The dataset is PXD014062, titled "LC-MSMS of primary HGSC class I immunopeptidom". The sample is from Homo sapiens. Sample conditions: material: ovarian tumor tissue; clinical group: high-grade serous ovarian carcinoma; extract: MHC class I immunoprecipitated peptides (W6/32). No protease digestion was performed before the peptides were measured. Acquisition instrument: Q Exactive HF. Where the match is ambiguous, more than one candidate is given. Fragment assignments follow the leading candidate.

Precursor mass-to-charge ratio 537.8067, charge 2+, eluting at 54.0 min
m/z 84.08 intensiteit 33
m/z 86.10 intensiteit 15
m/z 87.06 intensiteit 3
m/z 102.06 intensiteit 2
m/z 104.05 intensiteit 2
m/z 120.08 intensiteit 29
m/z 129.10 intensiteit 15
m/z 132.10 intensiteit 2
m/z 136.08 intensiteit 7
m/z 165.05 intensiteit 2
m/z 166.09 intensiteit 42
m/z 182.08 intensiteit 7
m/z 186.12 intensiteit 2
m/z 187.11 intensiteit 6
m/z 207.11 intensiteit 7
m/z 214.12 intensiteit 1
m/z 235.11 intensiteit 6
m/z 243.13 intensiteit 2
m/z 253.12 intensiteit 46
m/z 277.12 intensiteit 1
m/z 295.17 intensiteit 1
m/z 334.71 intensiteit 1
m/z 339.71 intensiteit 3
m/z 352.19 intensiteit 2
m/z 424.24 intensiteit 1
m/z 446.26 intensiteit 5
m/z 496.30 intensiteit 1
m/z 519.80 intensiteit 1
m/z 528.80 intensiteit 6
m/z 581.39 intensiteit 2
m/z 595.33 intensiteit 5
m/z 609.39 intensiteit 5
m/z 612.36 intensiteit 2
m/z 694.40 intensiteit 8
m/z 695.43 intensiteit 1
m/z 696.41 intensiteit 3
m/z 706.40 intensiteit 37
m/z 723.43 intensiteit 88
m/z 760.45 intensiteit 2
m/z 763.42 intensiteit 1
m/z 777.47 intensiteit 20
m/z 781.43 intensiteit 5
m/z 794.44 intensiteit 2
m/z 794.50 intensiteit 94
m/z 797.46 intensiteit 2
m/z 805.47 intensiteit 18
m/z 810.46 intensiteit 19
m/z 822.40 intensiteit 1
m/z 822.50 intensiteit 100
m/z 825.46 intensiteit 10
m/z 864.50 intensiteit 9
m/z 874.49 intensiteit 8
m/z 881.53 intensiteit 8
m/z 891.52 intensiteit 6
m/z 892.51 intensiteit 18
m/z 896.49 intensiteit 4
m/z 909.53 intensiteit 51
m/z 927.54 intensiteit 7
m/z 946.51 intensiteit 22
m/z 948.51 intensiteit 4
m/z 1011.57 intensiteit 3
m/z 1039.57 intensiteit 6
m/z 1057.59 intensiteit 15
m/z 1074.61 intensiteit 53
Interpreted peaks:
84.08 K-NH3 immonium
86.10 L/I immonium
87.06 N immonium
120.08 F immonium
166.09 y1
186.12 internal-NV-CO
187.11 internal-VS
214.12 internal-NV
235.11 y2-H2O
253.12 y2
352.19 y3
446.26 b8-H2O²⁺
496.30 b4
528.80 precursor-H2O²⁺
581.39 a5
595.33 internal-PRNLN
609.39 b5
694.40 internal-PRNLNV
695.43 a6
706.40 b6-NH3
723.43 b6
794.50 a7
805.47 b7-NH3
822.50 b7
881.53 a8
891.52 b8-H2O
909.53 b8
946.51 y8
1074.61 precursor
Rank 1: KPRNLNVSF
Probability: 99%
Mods: none; Chemical formula: C48H79N15O13; Monoisotopic mass: 1073.5982 Da; Precursor mass error: +0.6 ppm; Matched intensity: 78%; Cleavages seen: 6 of 8; Protein's organism: Homo sapiens; Precursor neutral mass: 1073.599 Da; Stretches of unproven order: P2-N4